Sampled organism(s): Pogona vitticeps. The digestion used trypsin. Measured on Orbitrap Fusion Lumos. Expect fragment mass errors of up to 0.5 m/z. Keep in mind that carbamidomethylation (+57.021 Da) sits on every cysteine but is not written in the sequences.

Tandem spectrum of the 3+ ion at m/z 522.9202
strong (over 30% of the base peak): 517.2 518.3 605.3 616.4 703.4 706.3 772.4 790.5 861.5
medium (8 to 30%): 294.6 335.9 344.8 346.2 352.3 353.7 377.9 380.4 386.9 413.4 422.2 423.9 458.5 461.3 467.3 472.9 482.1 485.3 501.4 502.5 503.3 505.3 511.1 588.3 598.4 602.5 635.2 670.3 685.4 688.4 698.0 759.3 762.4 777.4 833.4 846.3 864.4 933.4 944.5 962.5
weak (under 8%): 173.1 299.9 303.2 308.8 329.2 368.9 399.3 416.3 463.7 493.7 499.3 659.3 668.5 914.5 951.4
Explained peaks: b3^2 at 173.1, y6^2 at 303.2, b6^2 at 308.8, y3-17 at 329.2, y3 at 346.2, b7^2 at 352.3, y7^2 at 353.7, b8-18^2 at 386.9, b4-17 at 399.3, b4 at 416.3, y9-18^2 at 423.9, y4 at 461.3, b10-18^2 at 472.9, b10^2 at 482.1, b5-18 at 485.3, b5 at 503.3, prec-18^3 at 517.2, y5 at 518.3, b6-18 at 598.4, y6 at 605.3, b6 at 616.4, b7-18 at 685.4, b7 at 703.4, y7 at 706.3, y8-18 at 759.3, b8-18 at 772.4, y8 at 777.4, b8 at 790.5, b9 at 861.5, y9 at 864.4, y10-18 at 933.4, b10-18 at 944.5, y10 at 951.4, b10 at 962.5
Possible peptides:
1) SRTASLSSATSGDGNR	firm, 98%
Mods: none | Elemental formula: C59H103N23O27 | Theoretical neutral mass: 1565.7394 Da | Share of listed intensity explained: 72% | Cleavages seen: 11 of 15 | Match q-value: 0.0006 | Organism: Pogona vitticeps | Residues whose order the peaks leave open: S1-T3, G14-R16